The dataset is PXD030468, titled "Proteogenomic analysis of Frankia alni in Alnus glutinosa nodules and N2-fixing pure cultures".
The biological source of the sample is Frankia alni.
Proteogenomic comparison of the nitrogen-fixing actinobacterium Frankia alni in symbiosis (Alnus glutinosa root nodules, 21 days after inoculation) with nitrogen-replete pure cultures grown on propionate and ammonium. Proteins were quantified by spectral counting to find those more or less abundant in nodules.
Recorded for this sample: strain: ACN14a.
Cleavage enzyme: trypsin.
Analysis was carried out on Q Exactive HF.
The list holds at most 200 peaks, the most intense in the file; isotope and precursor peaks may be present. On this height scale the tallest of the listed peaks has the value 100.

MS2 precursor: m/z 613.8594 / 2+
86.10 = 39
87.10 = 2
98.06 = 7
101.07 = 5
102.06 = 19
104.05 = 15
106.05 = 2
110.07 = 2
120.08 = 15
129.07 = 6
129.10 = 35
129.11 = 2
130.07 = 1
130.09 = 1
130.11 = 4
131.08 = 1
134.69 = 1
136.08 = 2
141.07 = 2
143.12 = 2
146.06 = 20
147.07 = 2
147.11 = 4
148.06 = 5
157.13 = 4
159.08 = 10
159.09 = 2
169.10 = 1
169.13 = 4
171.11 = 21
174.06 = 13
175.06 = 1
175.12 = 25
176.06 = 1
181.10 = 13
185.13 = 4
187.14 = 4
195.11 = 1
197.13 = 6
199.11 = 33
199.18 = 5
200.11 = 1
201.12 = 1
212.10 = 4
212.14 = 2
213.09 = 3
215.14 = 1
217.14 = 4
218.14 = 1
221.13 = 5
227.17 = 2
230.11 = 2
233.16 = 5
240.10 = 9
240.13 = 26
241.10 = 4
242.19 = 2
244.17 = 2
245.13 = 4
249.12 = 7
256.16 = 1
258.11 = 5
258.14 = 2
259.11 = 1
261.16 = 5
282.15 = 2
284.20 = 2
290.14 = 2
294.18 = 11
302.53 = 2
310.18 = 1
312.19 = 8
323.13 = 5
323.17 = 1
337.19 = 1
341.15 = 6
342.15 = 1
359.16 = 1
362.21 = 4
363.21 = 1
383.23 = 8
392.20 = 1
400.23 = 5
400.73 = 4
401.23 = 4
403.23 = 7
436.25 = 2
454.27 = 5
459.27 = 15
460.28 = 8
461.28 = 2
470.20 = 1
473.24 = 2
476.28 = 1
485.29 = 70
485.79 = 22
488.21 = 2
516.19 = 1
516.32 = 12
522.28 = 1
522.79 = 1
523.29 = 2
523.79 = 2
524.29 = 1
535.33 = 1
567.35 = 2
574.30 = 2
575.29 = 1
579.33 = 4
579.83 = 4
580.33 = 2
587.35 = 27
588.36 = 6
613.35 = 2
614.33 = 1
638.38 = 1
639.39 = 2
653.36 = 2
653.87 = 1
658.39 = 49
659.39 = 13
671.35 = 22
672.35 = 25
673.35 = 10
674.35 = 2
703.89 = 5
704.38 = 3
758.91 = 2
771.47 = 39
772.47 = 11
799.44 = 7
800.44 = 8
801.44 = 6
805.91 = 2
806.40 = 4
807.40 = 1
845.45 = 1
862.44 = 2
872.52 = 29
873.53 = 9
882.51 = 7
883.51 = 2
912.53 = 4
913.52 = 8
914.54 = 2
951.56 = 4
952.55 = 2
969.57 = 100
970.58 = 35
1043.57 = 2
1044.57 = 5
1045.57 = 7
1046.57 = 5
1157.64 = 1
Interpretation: ASVPTIAALLDR
Match confidence: almost certain
PTMs: none; Elemental formula: C54H95N15O17; Precursor error: +1.0 ppm; Organism: Frankia alni
Annotated peaks: [(86.10, "L/I immonium"), (87.10, "L/I immonium isotope"), (131.08, "a2"), (141.07, "b2-H2O"), (157.13, "int(IA-CO)"), (159.08, "b2"), (169.13, "int(VP-CO)"), (171.11, "int(PT-CO)"), (175.12, "y1"), (181.10, "int(PT-H2O)"), (185.13, "int(IA)"), (187.14, "int(TI-CO)"), (197.13, "int(VP)"), (199.11, "int(PT)"), (199.18, "int(LL-CO)"), (215.14, "int(TI)"), (227.17, "int(LL)"), (240.13, "b3-H2O"), (256.16, "int(IAA)"), (258.14, "b3"), (290.14, "y2"), (294.18, "int(PTI-H2O)"), (312.19, "int(PTI)"), (337.19, "b4-H2O"), (383.23, "int(PTIA)"), (403.23, "y3"), (454.27, "int(PTIAA)"), (476.28, "y9-H2O++"), (485.29, "y9++"), (485.79, "y9++ isotope"), (516.32, "y4"), (567.35, "int(PTIAAL)"), (587.35, "y5"), (588.36, "y5 isotope"), (658.39, "y6"), (659.39, "y6 isotope"), (771.47, "y7"), (772.47, "y7 isotope"), (872.52, "y8"), (873.53, "y8 isotope"), (951.56, "y9-H2O"), (952.55, "y9-NH3"), (969.57, "y9"), (970.58, "y9 isotope")]